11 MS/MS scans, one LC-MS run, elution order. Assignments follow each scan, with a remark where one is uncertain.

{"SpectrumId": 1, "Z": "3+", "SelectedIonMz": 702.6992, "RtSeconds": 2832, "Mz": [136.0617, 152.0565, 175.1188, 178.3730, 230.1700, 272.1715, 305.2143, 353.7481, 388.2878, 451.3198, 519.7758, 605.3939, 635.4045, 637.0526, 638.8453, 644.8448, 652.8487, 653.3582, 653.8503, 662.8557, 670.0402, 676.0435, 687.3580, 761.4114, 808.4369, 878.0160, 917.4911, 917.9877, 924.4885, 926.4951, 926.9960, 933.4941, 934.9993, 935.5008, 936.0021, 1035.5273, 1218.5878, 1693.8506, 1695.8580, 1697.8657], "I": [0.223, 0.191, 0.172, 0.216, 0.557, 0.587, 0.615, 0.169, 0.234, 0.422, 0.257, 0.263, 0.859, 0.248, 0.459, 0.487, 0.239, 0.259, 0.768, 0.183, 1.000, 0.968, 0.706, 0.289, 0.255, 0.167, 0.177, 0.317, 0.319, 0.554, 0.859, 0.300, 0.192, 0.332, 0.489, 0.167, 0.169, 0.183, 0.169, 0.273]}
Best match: (tmtpro)-PSGTNVGSSGRS(ph)PSK(tmtpro)
Confidence in the match: high, 90%
Assignments:
* 305.2143 = cleaved tag
* 451.3198 = y1
* 635.4045 = y3
* 652.8487 = b11(2+)
* 670.0402 = precursor-H3PO4(3+)
* 687.3580 = b12-H3PO4(2+)
* 761.4114 = b5

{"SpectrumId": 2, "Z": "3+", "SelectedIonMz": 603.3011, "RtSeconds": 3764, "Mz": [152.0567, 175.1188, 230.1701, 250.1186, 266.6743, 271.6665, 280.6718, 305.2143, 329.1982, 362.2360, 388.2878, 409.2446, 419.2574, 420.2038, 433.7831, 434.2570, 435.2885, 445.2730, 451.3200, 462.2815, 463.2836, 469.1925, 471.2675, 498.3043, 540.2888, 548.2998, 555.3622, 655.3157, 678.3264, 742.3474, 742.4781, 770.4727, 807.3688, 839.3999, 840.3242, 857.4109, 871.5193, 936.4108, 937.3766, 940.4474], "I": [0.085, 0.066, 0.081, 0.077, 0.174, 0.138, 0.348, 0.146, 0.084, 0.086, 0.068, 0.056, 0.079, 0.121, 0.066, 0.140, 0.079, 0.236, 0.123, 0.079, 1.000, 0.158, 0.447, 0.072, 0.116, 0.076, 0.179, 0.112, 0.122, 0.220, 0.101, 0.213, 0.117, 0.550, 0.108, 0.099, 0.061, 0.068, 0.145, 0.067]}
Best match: (tmtpro)-GTPPLTPSDS(ph)PQAR
Confidence in the match: very high, 99%
Assignments:
* 175.1188 = y1
* 305.2143 = cleaved tag
* 362.2360 = b1
* 409.2446 = int(TPPL)
* 420.2038 = y8-H3PO4(2+)
* 435.2885 = a2
* 445.2730 = b2-H2O
* 463.2836 = b2
* 469.1925 = y8(2+)
* 471.2675 = y4
* 540.2888 = y5-H3PO4
* 655.3157 = y6-H3PO4
* 742.3474 = y7-H3PO4
* 742.4781 = a5
* 770.4727 = b5
* 839.3999 = y8-H3PO4
* 840.3242 = y7
* 871.5193 = b6
* 937.3766 = y8
* 940.4474 = y9-H3PO4

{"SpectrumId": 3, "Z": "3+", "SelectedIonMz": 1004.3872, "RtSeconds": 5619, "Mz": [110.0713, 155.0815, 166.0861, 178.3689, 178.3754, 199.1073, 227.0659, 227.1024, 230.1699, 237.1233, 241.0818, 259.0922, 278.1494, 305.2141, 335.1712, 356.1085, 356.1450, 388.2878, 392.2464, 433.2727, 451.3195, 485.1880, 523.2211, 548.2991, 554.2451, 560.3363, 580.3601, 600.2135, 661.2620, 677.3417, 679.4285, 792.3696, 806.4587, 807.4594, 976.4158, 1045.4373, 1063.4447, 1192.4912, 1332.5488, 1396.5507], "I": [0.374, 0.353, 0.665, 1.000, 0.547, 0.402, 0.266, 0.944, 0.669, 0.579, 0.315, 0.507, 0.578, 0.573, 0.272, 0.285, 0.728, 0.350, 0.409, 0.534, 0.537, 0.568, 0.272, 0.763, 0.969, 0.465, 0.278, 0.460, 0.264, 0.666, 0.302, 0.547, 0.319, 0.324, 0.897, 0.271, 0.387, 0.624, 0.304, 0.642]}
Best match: (tmtpro)-QDEDS(ph)DSEM(ox)GPPTEEPEEEDGAAF
Confidence in the match: low, 55%
Could also be: (tmtpro)-QDEDSDS(ph)EM(ox)GPPTEEPEEEDGAAF (very low, 30%)
Assignments for the first candidate:
* 166.0861 = y1
* 237.1233 = y2
* 305.2141 = cleaved tag
* 356.1450 = int(EEP)
* 433.2727 = b1
* 485.1880 = int(EEPE)
* 548.2991 = b2
* 554.2451 = int(PPTEE)
* 600.2135 = int(PEEED)
* 677.3417 = b3
* 792.3696 = b4
* 976.4158 = b6-H3PO4
* 1063.4447 = b7-H3PO4
* 1192.4912 = b8-H3PO4
* 1396.5507 = b10-H3PO4

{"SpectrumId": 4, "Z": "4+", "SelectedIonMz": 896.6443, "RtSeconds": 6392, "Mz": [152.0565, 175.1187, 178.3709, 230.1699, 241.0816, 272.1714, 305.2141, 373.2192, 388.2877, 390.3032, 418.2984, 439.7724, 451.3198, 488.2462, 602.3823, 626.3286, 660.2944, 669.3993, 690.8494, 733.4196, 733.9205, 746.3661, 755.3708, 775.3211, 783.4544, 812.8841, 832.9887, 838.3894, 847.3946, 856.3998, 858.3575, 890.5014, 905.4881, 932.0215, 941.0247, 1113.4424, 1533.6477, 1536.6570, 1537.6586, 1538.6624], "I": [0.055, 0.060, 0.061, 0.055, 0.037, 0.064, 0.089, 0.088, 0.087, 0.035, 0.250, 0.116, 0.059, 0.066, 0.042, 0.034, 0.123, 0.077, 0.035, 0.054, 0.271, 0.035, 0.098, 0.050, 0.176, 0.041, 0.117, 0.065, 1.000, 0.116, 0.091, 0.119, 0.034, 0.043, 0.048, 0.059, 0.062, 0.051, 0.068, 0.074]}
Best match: (tmtpro)-LPSSTDK(tmtpro)EVVDTLS(ph)NGS(ph)ET(ph)DGDDTPR
Confidence in the match: low, 50%
Could also be: (tmtpro)-LPSSTDK(tmtpro)EVVDT(ph)LSNGS(ph)ET(ph)DGDDTPR (very low, 20%); (tmtpro)-LPSSTDK(tmtpro)EVVDT(ph)LS(ph)NGSET(ph)DGDDTPR (very low, 15%)
Assignments for the first candidate:
* 175.1187 = y1
* 272.1714 = y2
* 305.2141 = cleaved tag
* 373.2192 = y3
* 390.3032 = a1
* 418.2984 = b1
* 488.2462 = y4
* 602.3823 = b3
* 660.2944 = y6
* 669.3993 = b7(2+)
* 733.9205 = b8(2+)
* 775.3211 = y7
* 783.4544 = b9(2+)
* 832.9887 = b10(2+)
* 858.3575 = y8-H3PO4
* 890.5014 = b11(2+)
* 905.4881 = b6
* 932.0215 = b12-H2O(2+)
* 941.0247 = b12(2+)

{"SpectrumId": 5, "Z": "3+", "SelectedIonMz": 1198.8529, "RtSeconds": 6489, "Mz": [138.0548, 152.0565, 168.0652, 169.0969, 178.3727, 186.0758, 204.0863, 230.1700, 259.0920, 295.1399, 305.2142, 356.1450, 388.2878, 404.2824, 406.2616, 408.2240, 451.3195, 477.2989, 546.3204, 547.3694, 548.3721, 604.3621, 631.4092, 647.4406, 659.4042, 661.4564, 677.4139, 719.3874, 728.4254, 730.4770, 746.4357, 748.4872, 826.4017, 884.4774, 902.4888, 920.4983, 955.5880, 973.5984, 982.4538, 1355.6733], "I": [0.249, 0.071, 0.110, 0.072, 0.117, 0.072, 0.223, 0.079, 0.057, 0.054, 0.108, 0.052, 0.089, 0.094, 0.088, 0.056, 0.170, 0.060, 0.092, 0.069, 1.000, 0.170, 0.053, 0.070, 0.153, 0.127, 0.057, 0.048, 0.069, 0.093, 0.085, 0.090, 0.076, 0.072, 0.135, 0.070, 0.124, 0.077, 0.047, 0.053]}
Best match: (tmtpro)-TASISSS(ph)PSEGT(ph)PAVGS(ph)YGC(cam)T(ph)PQSLPK(tmtpro)
Confidence in the match: very low, 15%
Could also be: (tmtpro)-TASISSS(ph)PS(ph)EGT(ph)PAVGSYGC(cam)T(ph)PQSLPK(tmtpro) (very low, 15%); (tmtpro)-TAS(ph)ISSSPS(ph)EGT(ph)PAVGS(ph)YGC(cam)TPQSLPK(tmtpro) (very low, 10%); (tmtpro)-TASISSS(ph)PS(ph)EGTPAVGS(ph)YGC(cam)T(ph)PQSLPK(tmtpro) (very low, 10%); none of these (low, 50%)
Assignments for the first candidate:
* 169.0969 = int(PA)
* 305.2142 = cleaved tag
* 406.2616 = b1
* 451.3195 = y1
* 477.2989 = b2
* 546.3204 = b3-H2O
* 548.3721 = y2
* 659.4042 = b4-H2O
* 661.4564 = y3
* 677.4139 = b4
* 730.4770 = y4-H2O
* 746.4357 = b5-H2O
* 748.4872 = y4
* 920.4983 = b7-H3PO4
* 955.5880 = y6-H2O
* 973.5984 = y6

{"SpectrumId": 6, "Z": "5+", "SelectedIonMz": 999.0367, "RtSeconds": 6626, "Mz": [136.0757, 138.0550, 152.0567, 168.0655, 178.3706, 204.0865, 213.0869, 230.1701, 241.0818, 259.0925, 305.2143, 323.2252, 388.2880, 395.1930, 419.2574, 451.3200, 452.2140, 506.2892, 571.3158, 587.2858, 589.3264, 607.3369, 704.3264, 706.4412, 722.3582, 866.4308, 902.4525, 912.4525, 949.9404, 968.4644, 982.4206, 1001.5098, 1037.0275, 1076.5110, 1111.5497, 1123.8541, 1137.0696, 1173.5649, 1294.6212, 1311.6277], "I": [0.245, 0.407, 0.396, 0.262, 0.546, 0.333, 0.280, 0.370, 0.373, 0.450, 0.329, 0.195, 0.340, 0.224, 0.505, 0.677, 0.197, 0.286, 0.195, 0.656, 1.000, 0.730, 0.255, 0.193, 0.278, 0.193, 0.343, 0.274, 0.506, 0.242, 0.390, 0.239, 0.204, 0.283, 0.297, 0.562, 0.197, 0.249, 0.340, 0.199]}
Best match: (tmtpro)-NSTPS(ph)EPDS(ph)GQGPPAEEEEGEEEAAK(tmtpro)EEAEAQGVRDHESL isolated at M+1
Confidence in the match: moderate, 70%
Could also be: (tmtpro)-NST(ph)PSEPDS(ph)GQGPPAEEEEGEEEAAK(tmtpro)EEAEAQGVRDHESL isolated at M+1 (very low, 15%); none of these (very low, 15%)
Assignments for the first candidate:
* 305.2143 = cleaved tag
* 395.1930 = int(PPAE)
* 419.2574 = b1
* 506.2892 = b2
* 589.3264 = b3-H2O
* 607.3369 = b3
* 902.4525 = b6-H3PO4
* 912.4525 = y8
* 982.4206 = b6-H2O
* 1001.5098 = y15(2+)
* 1037.0275 = y16(2+)
* 1111.5497 = y10
* 1123.8541 = y28(3+)
* 1137.0696 = y18(2+)
* 1294.6212 = y21(2+)
* 1311.6277 = y12

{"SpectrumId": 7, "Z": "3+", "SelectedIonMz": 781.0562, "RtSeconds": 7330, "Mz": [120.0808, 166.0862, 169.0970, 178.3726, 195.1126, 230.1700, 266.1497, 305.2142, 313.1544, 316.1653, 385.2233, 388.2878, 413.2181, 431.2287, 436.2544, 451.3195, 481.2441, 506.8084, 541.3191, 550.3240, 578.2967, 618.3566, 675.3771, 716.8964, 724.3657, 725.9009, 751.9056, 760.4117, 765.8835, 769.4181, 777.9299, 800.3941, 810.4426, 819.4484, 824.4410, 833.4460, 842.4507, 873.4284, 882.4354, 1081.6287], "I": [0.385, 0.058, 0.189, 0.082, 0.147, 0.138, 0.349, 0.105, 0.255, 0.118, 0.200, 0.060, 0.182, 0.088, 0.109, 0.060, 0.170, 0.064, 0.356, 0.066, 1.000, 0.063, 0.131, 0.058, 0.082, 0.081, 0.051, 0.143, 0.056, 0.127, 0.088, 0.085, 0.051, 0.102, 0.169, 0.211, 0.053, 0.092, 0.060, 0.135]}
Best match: (tmtpro)-MGSK(tmtpro)S(ph)PGNTSQPPAFF
Confidence in the match: very high, 98%
Assignments:
* 120.0808 = imm F
* 166.0862 = y1
* 169.0970 = int(PA)
* 195.1126 = int(PP)
* 266.1497 = int(PPA)
* 305.2142 = cleaved tag
* 313.1544 = y2
* 316.1653 = int(PAF)
* 413.2181 = int(PPAF)
* 436.2544 = b1
* 481.2441 = y4
* 506.8084 = b4(2+)
* 541.3191 = b5-H3PO4(2+)
* 578.2967 = y5
* 618.3566 = b7-H3PO4(2+)
* 675.3771 = b8-H3PO4(2+)
* 724.3657 = b8(2+)
* 725.9009 = b9-H3PO4(2+)
* 765.8835 = b9-H2O(2+)
* 769.4181 = b10-H3PO4(2+)
* 833.4460 = b11-H3PO4(2+)
* 873.4284 = b11-H2O(2+)
* 882.4354 = b11(2+)
* 1081.6287 = b5-H3PO4

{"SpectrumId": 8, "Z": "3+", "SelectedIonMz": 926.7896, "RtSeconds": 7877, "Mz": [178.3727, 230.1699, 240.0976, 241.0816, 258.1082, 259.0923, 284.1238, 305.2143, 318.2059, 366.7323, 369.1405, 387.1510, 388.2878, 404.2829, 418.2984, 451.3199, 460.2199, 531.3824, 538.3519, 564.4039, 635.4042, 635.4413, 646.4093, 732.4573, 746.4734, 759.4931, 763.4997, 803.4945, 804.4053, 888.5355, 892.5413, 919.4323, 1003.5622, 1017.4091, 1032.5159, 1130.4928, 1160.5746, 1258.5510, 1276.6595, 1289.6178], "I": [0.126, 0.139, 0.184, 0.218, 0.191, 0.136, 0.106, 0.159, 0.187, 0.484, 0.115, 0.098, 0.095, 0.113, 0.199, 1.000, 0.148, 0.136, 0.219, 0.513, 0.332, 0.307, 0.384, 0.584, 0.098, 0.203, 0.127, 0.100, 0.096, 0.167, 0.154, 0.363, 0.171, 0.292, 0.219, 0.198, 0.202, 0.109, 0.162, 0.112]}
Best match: (tmtpro)-VSS(ph)EDDLQEEEQLEQAIK(tmtpro)
Confidence in the match: low, 55%
Could also be: (tmtpro)-VS(ph)SEDDLQEEEQLEQAIK(tmtpro) (low, 45%)
Assignments for the first candidate:
* 240.0976 = int(QE-H2O)
* 241.0816 = int(EE-H2O)
* 258.1082 = int(QE)
* 259.0923 = int(EE)
* 305.2143 = cleaved tag
* 369.1405 = int(QEE-H2O)
* 387.1510 = int(QEE)
* 404.2829 = b1
* 451.3199 = y1
* 564.4039 = y2
* 635.4413 = y3
* 746.4734 = y4-NH3
* 763.4997 = y4
* 804.4053 = b5-H3PO4
* 892.5413 = y5
* 919.4323 = b6-H3PO4
* 1017.4091 = b6
* 1032.5159 = b7-H3PO4
* 1130.4928 = b7
* 1160.5746 = b8-H3PO4
* 1258.5510 = b8
* 1289.6178 = b9-H3PO4

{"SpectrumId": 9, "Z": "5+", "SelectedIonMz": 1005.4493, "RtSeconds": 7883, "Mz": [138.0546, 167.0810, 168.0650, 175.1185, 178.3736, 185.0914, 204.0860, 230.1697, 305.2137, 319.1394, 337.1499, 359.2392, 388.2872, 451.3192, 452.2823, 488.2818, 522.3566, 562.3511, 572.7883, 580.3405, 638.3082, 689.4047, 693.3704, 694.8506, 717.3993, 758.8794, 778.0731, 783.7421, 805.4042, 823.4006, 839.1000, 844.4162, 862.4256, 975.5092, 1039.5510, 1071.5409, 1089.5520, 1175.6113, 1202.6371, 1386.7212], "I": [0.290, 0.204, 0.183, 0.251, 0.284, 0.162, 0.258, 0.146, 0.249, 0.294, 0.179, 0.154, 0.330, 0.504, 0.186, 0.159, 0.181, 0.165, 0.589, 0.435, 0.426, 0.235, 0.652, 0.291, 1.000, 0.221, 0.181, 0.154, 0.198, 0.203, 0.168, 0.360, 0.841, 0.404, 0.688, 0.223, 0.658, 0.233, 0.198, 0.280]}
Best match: (tmtpro)-FQHPNTDMLQEK(tmtpro)PSS(ph)PS(ph)PMPSS(ph)TPS(ph)PSLNLGSTEEAIR
Confidence in the match: very low, 20%
Could also be: (tmtpro)-FQHPNTDMLQEK(tmtpro)PSS(ph)PS(ph)PMPS(ph)STPS(ph)PSLNLGSTEEAIR (very low, 20%); (tmtpro)-FQHPNTDMLQEK(tmtpro)PSSPS(ph)PMPSS(ph)T(ph)PS(ph)PSLNLGSTEEAIR (very low, 10%); (tmtpro)-FQHPNTDMLQEK(tmtpro)PSSPS(ph)PMPS(ph)ST(ph)PS(ph)PSLNLGSTEEAIR (very low, 10%); none of these (low, 40%)
Assignments for the first candidate:
* 167.0810 = int(PS-H2O)
* 175.1185 = y1
* 185.0914 = int(PS)
* 305.2137 = cleaved tag
* 359.2392 = y3
* 452.2823 = b1
* 488.2818 = y4
* 562.3511 = int(EK(tmtpro))
* 572.7883 = b7(2+)
* 580.3405 = b2
* 638.3082 = b8(2+)
* 689.4047 = a3
* 693.3704 = b12(3+)
* 694.8506 = b9(2+)
* 717.3993 = b3
* 758.8794 = b10(2+)
* 805.4042 = y7
* 823.4006 = b11(2+)
* 844.4162 = y8-H2O
* 862.4256 = y8
* 975.5092 = y9
* 1039.5510 = b12(2+)
* 1071.5409 = y10-H2O
* 1089.5520 = y10
* 1202.6371 = y11
* 1386.7212 = y13

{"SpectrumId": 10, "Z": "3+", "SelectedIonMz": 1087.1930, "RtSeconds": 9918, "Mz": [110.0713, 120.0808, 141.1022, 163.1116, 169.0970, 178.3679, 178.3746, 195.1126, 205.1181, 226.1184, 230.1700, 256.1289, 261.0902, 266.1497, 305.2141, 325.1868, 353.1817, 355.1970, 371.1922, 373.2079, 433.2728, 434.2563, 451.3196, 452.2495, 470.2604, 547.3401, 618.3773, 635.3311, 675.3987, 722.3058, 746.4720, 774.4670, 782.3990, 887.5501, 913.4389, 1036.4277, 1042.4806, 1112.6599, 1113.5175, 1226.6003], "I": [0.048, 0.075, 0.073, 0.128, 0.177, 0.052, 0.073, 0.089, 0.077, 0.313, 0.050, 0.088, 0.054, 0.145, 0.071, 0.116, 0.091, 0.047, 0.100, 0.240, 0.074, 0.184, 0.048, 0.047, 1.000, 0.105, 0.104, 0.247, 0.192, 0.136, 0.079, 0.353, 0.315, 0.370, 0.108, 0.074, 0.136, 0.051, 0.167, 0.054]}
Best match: (tmtpro)-ELAGVLPQVHGS(ph)WESLNEDWSAPPASV
Confidence in the match: very low, 30%
Could also be: (tmtpro)-ELAGVLPQVHGSWES(ph)LNEDWSAPPASV (very low, 30%); (tmtpro)-ELAGVLPQVHGSWESLNEDWS(ph)APPASV (very low, 30%)
Assignments for the first candidate:
* 110.0713 = imm H
* 141.1022 = int(AP-CO)
* 169.0970 = int(AP)
* 195.1126 = int(PP)
* 205.1181 = y2
* 226.1184 = int(PQ)
* 256.1289 = int(SAP)
* 266.1497 = int(APP)
* 305.2141 = cleaved tag
* 325.1868 = int(PQV)
* 353.1817 = int(SAPP)
* 355.1970 = y4-H2O
* 373.2079 = y4
* 434.2563 = b1
* 452.2495 = y5-H2O
* 470.2604 = y5
* 547.3401 = b2
* 618.3773 = b3
* 675.3987 = b4
* 746.4720 = a5
* 774.4670 = b5
* 887.5501 = b6
* 1112.6599 = b8

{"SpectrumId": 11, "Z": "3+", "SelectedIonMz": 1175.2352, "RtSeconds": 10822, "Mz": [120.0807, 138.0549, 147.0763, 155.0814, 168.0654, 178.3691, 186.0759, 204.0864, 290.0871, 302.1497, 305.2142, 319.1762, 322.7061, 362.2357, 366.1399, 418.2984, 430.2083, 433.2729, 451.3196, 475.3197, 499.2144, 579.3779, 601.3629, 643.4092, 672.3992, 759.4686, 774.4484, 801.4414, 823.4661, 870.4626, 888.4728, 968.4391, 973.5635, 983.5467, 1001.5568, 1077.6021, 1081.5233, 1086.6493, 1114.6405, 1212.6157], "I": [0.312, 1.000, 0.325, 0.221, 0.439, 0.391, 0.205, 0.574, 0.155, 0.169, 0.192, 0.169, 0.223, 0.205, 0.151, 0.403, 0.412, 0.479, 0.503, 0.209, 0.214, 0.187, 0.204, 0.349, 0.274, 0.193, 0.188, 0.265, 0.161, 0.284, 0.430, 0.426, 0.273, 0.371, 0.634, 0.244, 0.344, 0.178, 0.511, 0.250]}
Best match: (tmtpro)-LGGS(ph)AESLIPGFQPTQGDAFTTPSFSAGTGLQ
Confidence in the match: high, 85%
Could also be: none of these (very low, 15%)
Assignments:
* 120.0807 = imm F
* 147.0763 = y1
* 302.1497 = int(PGF)
* 305.2142 = cleaved tag
* 418.2984 = b1
* 430.2083 = int(PGFQ)
* 475.3197 = b2
* 499.2144 = int(PTQGD)
* 601.3629 = b4-H3PO4
* 672.3992 = b5-H3PO4
* 801.4414 = b6-H3PO4
* 888.4728 = b7-H3PO4
* 968.4391 = b7-H2O
* 1001.5568 = b8-H3PO4
* 1081.5233 = b8-H2O
* 1114.6405 = b9-H3PO4
* 1212.6157 = b9

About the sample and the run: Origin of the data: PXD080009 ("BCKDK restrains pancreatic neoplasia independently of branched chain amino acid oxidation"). Sampled organism(s): Mus musculus. Conditions of this sample: material: pancreas tissue; extract: phosphopeptide enrichment (Fe-NTA). Protein digestion was performed with trypsin. Fragmentation was carried out by HCD, with Orbitrap Fusion Lumos as the instrument.